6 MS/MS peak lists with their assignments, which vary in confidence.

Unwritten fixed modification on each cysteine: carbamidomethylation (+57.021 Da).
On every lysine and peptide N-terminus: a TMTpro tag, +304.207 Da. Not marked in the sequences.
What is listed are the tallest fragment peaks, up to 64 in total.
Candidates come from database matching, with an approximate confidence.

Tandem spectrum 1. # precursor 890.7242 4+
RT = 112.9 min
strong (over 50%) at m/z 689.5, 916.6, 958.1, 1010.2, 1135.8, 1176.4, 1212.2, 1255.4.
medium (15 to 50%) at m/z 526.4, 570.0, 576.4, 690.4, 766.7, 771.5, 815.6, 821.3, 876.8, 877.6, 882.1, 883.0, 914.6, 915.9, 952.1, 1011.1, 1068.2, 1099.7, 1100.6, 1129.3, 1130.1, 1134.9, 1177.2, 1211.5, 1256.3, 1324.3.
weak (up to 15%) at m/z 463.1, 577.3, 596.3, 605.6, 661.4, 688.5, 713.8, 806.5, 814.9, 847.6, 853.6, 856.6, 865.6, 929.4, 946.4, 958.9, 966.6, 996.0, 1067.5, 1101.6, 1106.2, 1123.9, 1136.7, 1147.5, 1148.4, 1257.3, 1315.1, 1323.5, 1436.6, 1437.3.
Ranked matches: {"SALIPQHSAGCDSTPTTKPQWSLELAR": 0.99}
Chemical formula: C143[13C]14H253N39[15N]4O48S | Monoisotopic mass: 3558.8750 Da | Error: -2.0 ppm | Order not fixed by the main ion series: S1-A2, P5-Q6, P15-T17, Q20-W21, S22-R27
Peaks accounted for:
| m/z | ion |
|---|---|
| 463.1 | b2 |
| 526.4 | b7^2+ |
| 570.0 | b8^2+ |
| 576.4 | b3 |
| 577.3 | b3 isotope |
| 605.6 | b9^2+ |
| 688.5 | y6 |
| 689.5 | b4 |
| 690.4 | b4 isotope |
| 713.8 | b11^2+ |
| 766.7 | y10^2+ |
| 771.5 | b12^2+ |
| 814.9 | b13^2+ |
| 821.3 | b18^3+ |
| 853.6 | b19^3+ |
| 856.6 | b14-H2O^2+ or y7-H2O |
| 865.6 | b14^2+ |
| 883.0 | y21^3+ |
| 914.6 | b6 |
| 915.9 | y13^2+ |
| 966.6 | y14^2+ |
| 996.0 | y24^3+ |
| 1010.2 | y15^2+ |
| 1067.5 | y16^2+ |
| 1099.7 | y9 |
| 1100.6 | y9 isotope |
| 1147.5 | y17^2+ |
| 1176.4 | y18^2+ |
| 1211.5 | y19^2+ |
| 1255.4 | y20^2+ |
| 1436.6 | y23^2+ or b21^2+ |

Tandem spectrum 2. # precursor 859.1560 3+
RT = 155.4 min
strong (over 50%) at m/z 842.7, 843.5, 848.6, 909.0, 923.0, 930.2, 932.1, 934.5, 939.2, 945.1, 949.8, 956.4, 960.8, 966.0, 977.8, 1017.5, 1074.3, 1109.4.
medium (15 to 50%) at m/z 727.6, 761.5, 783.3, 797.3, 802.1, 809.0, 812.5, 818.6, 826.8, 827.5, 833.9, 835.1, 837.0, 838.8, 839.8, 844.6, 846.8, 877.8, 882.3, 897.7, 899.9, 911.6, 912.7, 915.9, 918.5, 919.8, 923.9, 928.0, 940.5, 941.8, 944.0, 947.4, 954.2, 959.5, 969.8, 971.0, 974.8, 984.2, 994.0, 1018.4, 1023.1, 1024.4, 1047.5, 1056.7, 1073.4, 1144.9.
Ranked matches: {"ALLASWATQDSATLDALLAALR": 0.60}
Peaks accounted for:
| m/z | ion |
|---|---|
| 727.6 | y7 |
| 960.8 | b16^2+ |
| 1056.7 | y10 |
| 1109.4 | b19^2+ |
| 1144.9 | b20^2+ |

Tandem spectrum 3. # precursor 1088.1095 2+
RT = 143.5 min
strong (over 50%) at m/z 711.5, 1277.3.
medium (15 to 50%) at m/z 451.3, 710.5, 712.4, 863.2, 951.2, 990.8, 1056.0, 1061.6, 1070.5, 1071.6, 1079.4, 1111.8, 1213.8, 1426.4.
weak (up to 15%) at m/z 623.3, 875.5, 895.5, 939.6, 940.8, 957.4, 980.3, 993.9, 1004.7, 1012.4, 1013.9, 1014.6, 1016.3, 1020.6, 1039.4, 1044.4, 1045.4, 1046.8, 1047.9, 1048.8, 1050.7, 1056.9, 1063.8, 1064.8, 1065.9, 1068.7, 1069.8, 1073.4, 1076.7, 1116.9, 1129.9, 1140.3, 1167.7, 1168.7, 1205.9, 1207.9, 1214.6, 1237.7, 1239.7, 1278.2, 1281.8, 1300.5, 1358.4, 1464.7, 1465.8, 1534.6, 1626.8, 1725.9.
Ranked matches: {"LSQELEYLTEDVK": 0.90}
Chemical formula: C85[13C]14H161N17[15N]4O32 | Monoisotopic mass: 2174.1968 Da | Error: +3.5 ppm | Order not fixed by the main ion series: L1-L5, T9-V12
Peaks accounted for:
| m/z | ion |
|---|---|
| 451.3 | y1 |
| 875.5 | b5 |
| 895.5 | y5 |
| 1004.7 | b6 |
| 1079.4 | parent-H2O^2+ |
| 1167.7 | b7 |

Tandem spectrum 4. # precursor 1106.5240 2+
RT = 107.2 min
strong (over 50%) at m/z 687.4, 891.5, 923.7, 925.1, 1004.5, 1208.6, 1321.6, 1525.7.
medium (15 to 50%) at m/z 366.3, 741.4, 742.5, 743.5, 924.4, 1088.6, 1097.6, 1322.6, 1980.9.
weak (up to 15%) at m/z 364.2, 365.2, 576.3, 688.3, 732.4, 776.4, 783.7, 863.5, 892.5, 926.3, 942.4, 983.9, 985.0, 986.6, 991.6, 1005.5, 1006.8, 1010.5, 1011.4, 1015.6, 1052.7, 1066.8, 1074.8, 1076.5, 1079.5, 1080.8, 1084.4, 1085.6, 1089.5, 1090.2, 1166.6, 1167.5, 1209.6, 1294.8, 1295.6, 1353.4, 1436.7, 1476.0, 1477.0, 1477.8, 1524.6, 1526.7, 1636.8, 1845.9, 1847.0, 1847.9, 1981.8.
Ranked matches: {"RDAEDAMDAMDGAVLDGR": 0.90}
Chemical formula: C82[13C]7H147N25[15N]2O34S2 | Monoisotopic mass: 2211.0221 Da | Error: +5.1 ppm | Order not fixed by the main ion series: R1-D2, A3-E4, A6-D8, A9-D11, G12-D16, G17-R18
Peaks accounted for:
| m/z | ion |
|---|---|
| 576.3 | b2 |
| 687.4 | y7 |
| 688.3 | y7 isotope |
| 776.4 | b4 |
| 863.5 | a5 |
| 891.5 | b5 |
| 892.5 | b5 isotope |
| 986.6 | y10-H2O |
| 1004.5 | y10 |
| 1005.5 | y10 isotope |
| 1076.5 | b7-NH3 |
| 1097.6 | parent-H2O^2+ |
| 1208.6 | b8 |
| 1209.6 | b8 isotope |
| 1321.6 | y13 |
| 1322.6 | y13 isotope |
| 1436.7 | y14 |
| 1525.7 | b11 |
| 1526.7 | b11 isotope |
| 1636.8 | y16 |
| 1980.9 | b16 |
| 1981.8 | b16 isotope |

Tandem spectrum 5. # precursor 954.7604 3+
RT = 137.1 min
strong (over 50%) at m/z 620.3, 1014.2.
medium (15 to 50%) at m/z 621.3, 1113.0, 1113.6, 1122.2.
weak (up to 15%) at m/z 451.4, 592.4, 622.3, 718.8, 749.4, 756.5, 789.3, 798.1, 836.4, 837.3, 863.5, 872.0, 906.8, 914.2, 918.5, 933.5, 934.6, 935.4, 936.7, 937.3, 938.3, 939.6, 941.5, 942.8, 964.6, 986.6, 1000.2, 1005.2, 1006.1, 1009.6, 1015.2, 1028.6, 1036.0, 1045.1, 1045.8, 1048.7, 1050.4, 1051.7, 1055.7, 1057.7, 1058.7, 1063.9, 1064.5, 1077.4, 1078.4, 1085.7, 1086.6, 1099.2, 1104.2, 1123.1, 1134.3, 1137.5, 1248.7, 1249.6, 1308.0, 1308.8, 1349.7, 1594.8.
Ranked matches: {"TSVSDFSGYTNMMSDVSEPCSTR": 0.99}
Chemical formula: C111[13C]7H185N29[15N]2O45S3 | Monoisotopic mass: 2861.2479 Da | Error: +4.0 ppm | Order not fixed by the main ion series: T1-V3, S4-F6, G8-Y9, N11-M12, P19-R23
Peaks accounted for:
| m/z | ion |
|---|---|
| 592.4 | b3 |
| 620.3 | y5 |
| 621.3 | y5 isotope |
| 749.4 | y6 |
| 798.1 | b12^2+ |
| 836.4 | y7 |
| 837.3 | y7 isotope |
| 863.5 | b13^2+ |
| 941.5 | b6 |
| 964.6 | b15^2+ |
| 1005.2 | b16-H2O^2+ |
| 1014.2 | b16^2+ |
| 1028.6 | b7 |
| 1048.7 | b17-H2O^2+ |
| 1050.4 | y9 |
| 1057.7 | b17^2+ |
| 1113.0 | b18-H2O^2+ |
| 1122.2 | b18^2+ |
| 1137.5 | y10 |
| 1248.7 | b9 |
| 1249.6 | b9 isotope |
| 1349.7 | b10 |
| 1594.8 | b12 |

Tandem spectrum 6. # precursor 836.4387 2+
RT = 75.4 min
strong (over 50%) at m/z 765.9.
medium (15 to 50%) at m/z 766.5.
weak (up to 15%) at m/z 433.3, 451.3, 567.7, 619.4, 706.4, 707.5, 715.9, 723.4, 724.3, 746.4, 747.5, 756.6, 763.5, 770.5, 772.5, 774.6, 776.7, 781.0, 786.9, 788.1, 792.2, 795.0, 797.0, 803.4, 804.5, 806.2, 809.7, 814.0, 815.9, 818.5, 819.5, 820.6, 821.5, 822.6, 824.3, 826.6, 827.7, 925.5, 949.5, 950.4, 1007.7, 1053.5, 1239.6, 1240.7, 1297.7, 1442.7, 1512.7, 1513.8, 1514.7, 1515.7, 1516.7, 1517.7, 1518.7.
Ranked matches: {"QSVQSDQGYISR": 0.90}
Chemical formula: C64[13C]7H115N19[15N]2O25 | Monoisotopic mass: 1670.8549 Da | Error: +4.8 ppm | Order not fixed by the main ion series: S2-V3, S5-D6, Q7-Y9, I10-R12
Peaks accounted for:
| m/z | ion |
|---|---|
| 433.3 | b1 |
| 723.4 | y6 |
| 724.3 | y6 isotope |
| 747.5 | b4 |
| 949.5 | b6 |
| 950.4 | b6 isotope |
| 1053.5 | y9 |
| 1239.6 | y11 |
| 1240.7 | y11 isotope |
| 1297.7 | b9 |

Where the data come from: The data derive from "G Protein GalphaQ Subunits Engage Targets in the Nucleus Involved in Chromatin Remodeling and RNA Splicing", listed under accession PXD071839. Sample organism: Homo sapiens. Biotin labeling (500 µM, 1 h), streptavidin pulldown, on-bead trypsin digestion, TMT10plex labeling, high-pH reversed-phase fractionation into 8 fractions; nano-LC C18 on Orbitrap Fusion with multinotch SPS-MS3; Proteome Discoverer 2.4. Sample details: strain: HEK293A; material: cells; extract: streptavidin pulldown of biotinylated proteins; multiplexed conditions: Galphaq(Q209L)-TurboID, Galphaq(wild type)-TurboID, TurboID-CaaX control. Peptides were generated by digestion with trypsin. How were the spectra acquired? On Orbitrap Fusion, using CID. MS2 resolution: low (0.5 m/z tolerance).